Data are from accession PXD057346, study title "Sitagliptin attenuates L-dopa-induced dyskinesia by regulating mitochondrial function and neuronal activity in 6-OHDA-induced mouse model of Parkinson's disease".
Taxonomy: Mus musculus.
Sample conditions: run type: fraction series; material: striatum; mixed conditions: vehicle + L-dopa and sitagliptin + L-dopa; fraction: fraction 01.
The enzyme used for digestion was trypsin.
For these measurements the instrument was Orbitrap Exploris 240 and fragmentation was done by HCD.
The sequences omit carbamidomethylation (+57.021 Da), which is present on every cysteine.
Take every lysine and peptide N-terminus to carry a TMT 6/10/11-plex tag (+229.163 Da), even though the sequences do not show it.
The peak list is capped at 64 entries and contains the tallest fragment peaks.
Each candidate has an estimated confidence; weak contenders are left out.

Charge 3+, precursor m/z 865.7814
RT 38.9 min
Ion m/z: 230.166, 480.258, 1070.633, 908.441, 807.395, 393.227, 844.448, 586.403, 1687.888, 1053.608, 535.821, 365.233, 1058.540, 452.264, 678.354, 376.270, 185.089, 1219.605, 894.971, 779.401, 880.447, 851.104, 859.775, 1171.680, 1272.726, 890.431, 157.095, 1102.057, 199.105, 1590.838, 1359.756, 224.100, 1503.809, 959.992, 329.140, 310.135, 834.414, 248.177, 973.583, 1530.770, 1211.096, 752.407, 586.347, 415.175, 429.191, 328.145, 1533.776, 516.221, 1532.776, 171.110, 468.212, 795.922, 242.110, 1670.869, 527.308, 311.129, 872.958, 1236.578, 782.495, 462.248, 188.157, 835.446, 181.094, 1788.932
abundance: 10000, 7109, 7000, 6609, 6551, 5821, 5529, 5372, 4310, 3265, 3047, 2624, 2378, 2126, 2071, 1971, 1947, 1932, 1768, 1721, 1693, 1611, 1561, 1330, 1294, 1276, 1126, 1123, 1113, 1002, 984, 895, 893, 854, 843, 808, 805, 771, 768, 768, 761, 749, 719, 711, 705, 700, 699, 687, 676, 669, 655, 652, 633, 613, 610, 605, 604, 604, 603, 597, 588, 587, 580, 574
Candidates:
- YSPTETPSGSSTTPSSGRPLK - secure, 99%
Mods: only the fixed ones
Monoisotopic mass: 2594.3594 Da
Precursor error: -14.2 ppm
Organism: Mus musculus
Order not shown by the fragments: P3-T4, G9-S10, S15-R18, P19-L20
Interpreted peaks: SP-CO internal = 157.095 | PT-CO internal = 171.110 | PT-H2O internal = 181.094 | SP internal = 185.089 | PT internal = 199.105 | PSG-H2O internal = 224.100 | cleaved tag = 230.166 | PSG internal = 242.110 | PTE-H2O internal = 310.135 | PTE internal = 328.145 | PSGS internal = 329.140 | a1+ = 365.233 | y1+ = 376.270 | b1+ = 393.227 | SPTE internal = 415.175 | PTET internal = 429.191 | a2+ = 452.264 | b2-H2O+ = 462.248 | b2+ = 480.258 | y8-NH3++ = 527.308 | y8++ = 535.821 | y9++ = 586.347 | y3+ = 586.403 | b4+ = 678.354 | y13++ = 752.407 | a5+ = 779.401 | y5-NH3+ = 782.495 | y14++ = 795.922 | b5+ = 807.395 | y15-H2O++ = 835.446 | y15++ = 844.448 | precursor-H2O+++ = 859.775 | a6+ = 880.447 | b6-H2O+ = 890.431 | y16++ = 894.971 | b6+ = 908.441 | y7+ = 973.583 | y8-NH3+ = 1053.608 | y19++ = 1058.540 | y8+ = 1070.633 | y20++ = 1102.057 | y9+ = 1171.680 | b10+ = 1236.578 | y10+ = 1272.726 | y11+ = 1359.756 | y13+ = 1503.809 | y14+ = 1590.838 | y15-NH3+ = 1670.869 | y15+ = 1687.888 | y16+ = 1788.932